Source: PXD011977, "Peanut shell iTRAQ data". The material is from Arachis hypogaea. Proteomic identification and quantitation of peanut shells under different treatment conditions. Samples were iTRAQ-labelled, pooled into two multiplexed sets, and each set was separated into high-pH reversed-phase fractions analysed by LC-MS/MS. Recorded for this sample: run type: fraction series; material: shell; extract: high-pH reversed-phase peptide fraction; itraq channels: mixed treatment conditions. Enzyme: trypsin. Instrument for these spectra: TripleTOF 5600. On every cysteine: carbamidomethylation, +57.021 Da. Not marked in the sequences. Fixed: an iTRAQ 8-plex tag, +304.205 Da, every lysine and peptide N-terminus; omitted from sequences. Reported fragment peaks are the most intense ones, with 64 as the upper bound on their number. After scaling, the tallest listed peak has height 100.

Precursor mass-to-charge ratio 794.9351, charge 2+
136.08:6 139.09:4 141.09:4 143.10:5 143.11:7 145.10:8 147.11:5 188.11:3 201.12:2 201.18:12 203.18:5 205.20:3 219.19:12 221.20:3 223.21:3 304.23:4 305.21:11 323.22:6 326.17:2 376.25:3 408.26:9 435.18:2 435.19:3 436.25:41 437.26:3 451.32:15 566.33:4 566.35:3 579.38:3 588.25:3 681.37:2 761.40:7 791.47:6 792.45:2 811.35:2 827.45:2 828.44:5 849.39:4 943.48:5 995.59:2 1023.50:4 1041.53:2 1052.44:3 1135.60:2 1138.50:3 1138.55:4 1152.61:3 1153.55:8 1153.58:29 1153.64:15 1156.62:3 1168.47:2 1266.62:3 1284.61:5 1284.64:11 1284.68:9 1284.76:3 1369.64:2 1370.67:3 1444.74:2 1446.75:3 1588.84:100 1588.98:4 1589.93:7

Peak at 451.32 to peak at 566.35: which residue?
Spacing 115.03 -> aspartate (D), residue mass 115.03.

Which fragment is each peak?
451.32 → y1+ +K
566.35 → y2+ +D
681.37 → y3+ +D
828.44 → y4+ +F
943.48 → y5+ +D
1153.58 → y7+ +PL
436.25 → b1+ +M
761.40 → b4+ +PLD
1023.50 → b6+ +FD
1138.55 → b7+ +D
1135.60 → y7-H2O+
408.26 → a1+
1588.84 → parent+
326.17 → internal PLD

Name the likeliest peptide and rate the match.
MPLDFDDK [almost certain, 99%]

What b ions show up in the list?
b1, b4, b6 and b7.